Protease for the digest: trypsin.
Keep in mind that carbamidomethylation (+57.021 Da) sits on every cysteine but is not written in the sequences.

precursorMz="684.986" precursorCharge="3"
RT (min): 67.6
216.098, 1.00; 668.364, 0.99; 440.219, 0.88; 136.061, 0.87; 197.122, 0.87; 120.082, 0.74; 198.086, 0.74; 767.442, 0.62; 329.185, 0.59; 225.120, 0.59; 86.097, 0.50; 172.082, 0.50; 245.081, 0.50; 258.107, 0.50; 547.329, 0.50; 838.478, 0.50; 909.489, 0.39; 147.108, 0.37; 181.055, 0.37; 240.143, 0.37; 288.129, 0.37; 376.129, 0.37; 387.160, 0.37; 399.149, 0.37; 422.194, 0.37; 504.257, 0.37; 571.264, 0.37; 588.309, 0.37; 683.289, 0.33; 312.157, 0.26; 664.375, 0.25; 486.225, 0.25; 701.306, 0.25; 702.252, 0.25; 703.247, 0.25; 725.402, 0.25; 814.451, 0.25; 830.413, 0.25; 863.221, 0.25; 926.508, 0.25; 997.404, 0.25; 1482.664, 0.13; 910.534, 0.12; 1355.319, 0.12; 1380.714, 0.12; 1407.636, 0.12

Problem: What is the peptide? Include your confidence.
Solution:
* [-17.0265]-QISQMEDEAEAAVFSSTVK: 99%

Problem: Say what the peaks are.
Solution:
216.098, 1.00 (internal SQ); 668.364, 0.99 (y(6)); 440.219, 0.88 (b(4)); 136.061, 0.87 (unknown); 197.122, 0.87 (a(2)); 120.082, 0.74 (Imm-F); 198.086, 0.74 (internal SQ-H2O); 767.442, 0.62 (y(7)); 329.185, 0.59 (internal ISQ); 225.120, 0.59 (b(2)); 86.097, 0.50 (Imm-L/I); 172.082, 0.50 (unknown); 245.081, 0.50 (internal ED); 258.107, 0.50 (unknown); 547.329, 0.50 (unknown); 838.478, 0.50 (y(8)); 909.489, 0.39 (y(9)); 147.108, 0.37 (y(1)); 181.055, 0.37 (unknown); 240.143, 0.37 (unknown); 288.129, 0.37 (unknown); 376.129, 0.37 (unknown); 387.160, 0.37 (unknown); 399.149, 0.37 (unknown); 422.194, 0.37 (b(4)-H2O); 504.257, 0.37 (y(5)-NH3); 571.264, 0.37 (b(5)); 588.309, 0.37 (unknown); 683.289, 0.33 (b(6)-NH3); 312.157, 0.26 (b(3)); 664.375, 0.25 (unknown); 486.225, 0.25 (unknown); 701.306, 0.25 (unknown); 702.252, 0.25 (unknown); 703.247, 0.25 (unknown); 725.402, 0.25 (unknown); 814.451, 0.25 (unknown); 830.413, 0.25 (unknown); 863.221, 0.25 (unknown); 926.508, 0.25 (unknown); 997.404, 0.25 (b(9)-H2O); 1482.664, 0.13 (y(14)); 910.534, 0.12 (unknown); 1355.319, 0.12 (unknown); 1380.714, 0.12 (unknown); 1407.636, 0.12 (unknown)

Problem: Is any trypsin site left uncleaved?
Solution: It has none.